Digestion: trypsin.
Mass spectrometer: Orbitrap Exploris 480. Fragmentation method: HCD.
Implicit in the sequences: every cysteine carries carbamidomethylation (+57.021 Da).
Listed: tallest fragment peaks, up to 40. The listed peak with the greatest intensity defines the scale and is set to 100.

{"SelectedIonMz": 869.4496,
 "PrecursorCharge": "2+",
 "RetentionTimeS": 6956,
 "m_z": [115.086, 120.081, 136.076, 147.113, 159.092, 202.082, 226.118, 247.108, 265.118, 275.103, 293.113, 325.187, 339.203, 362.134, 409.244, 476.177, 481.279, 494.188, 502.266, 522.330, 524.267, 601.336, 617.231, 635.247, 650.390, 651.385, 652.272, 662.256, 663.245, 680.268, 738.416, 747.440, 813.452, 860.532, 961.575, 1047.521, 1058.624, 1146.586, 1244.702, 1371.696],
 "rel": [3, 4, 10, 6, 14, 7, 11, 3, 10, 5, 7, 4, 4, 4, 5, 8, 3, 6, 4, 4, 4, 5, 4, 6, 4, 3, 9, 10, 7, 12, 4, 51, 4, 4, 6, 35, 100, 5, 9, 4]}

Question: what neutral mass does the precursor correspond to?
1736.885 Da [(m/z − 1.00728) × 2].

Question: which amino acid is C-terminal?
Lysine, written K.

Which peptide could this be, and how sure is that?
EYSNWPTIPQLYVK, 99%

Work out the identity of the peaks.
136.08 imm Y | 147.11 y1 | 159.09 imm W | 202.08 SN internal | 226.12 PQ internal | 265.12 a2 | 275.10 b2-H2O | 293.11 b2 | 339.20 IPQ internal | 362.13 b3-H2O | 409.24 y3 | 476.18 b4-H2O | 494.19 b4 | 502.27 PQLY internal | 522.33 y4 | 601.34 PQLYV internal | 650.39 y5 | 652.27 a5 | 662.26 b5-H2O | 663.25 b5-NH3 | 680.27 b5 | 747.44 y6 | 860.53 y7 | 961.58 y8 | 1058.62 y9 | 1244.70 y10

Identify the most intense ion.
Peak m/z 1058.624 -> y9: the last 9 residues (PTIPQLYVK), charge 1+.

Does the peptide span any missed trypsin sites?
Count: 0.

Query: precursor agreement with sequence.
Referenced to the computed m/z of 869.4460, the error is +4.2 ppm.

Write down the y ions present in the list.
y1, y3, y4, y5, y6, y7, y8, y9 and y10.